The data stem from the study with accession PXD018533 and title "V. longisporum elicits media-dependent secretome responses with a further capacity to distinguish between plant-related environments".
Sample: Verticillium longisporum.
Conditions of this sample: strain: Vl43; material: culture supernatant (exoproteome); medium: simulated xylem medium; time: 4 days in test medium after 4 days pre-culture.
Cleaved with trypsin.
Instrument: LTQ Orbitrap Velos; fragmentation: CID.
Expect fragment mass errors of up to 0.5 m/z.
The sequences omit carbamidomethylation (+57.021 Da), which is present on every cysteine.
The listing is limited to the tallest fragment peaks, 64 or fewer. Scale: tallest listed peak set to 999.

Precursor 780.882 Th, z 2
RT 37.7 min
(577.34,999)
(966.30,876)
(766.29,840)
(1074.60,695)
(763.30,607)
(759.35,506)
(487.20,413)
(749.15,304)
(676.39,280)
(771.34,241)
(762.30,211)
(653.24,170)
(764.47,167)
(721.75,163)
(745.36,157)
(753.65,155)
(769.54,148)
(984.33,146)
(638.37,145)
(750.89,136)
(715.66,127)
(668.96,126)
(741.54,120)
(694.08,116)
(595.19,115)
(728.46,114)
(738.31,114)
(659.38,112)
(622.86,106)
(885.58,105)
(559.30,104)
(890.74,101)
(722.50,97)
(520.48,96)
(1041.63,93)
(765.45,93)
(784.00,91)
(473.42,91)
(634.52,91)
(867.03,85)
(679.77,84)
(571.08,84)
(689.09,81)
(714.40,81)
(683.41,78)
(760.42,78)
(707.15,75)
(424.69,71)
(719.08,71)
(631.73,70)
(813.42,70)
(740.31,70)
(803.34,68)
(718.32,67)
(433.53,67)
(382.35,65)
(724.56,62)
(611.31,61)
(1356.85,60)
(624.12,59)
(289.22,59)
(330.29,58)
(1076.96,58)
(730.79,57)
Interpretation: (-17.03)-QIDM(+15.99)PSITVGSQTGK
Reliability: almost certain
Not ruled out: none
Explained intensity: 35% | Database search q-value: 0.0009
Annotated peaks:
(577.34,999) [y6]
(966.30,876) [?]
(766.29,840) [b7-18]
(1074.60,695) [y11]
(763.30,607) [?]
(759.35,506) [?]
(487.20,413) [b4]
(749.15,304) [?]
(676.39,280) [y7]
(771.34,241) [?]
(762.30,211) [?]
(653.24,170) [b6-18]
(764.47,167) [?]
(721.75,163) [?]
(745.36,157) [?]
(753.65,155) [?]
(769.54,148) [?]
(984.33,146) [?]
(638.37,145) [?]
(750.89,136) [?]
(715.66,127) [?]
(668.96,126) [y13(2+)]
(741.54,120) [?]
(694.08,116) [?]
(595.19,115) [?]
(728.46,114) [?]
(738.31,114) [?]
(659.38,112) [y7-17]
(622.86,106) [?]
(885.58,105) [?]
(559.30,104) [y6-18]
(890.74,101) [?]
(722.50,97) [?]
(520.48,96) [?]
(1041.63,93) [b10]
(765.45,93) [?]
(784.00,91) [?]
(473.42,91) [?]
(634.52,91) [?]
(867.03,85) [?]
(679.77,84) [?]
(571.08,84) [?]
(689.09,81) [?]
(714.40,81) [?]
(683.41,78) [?]
(760.42,78) [?]
(707.15,75) [?]
(424.69,71) [?]
(719.08,71) [?]
(631.73,70) [?]
(813.42,70) [?]
(740.31,70) [?]
(803.34,68) [?]
(718.32,67) [?]
(433.53,67) [?]
(382.35,65) [?]
(724.56,62) [?]
(611.31,61) [y12(2+)]
(1356.85,60) [?]
(624.12,59) [?]
(289.22,59) [?]
(330.29,58) [?]
(1076.96,58) [?]
(730.79,57) [?]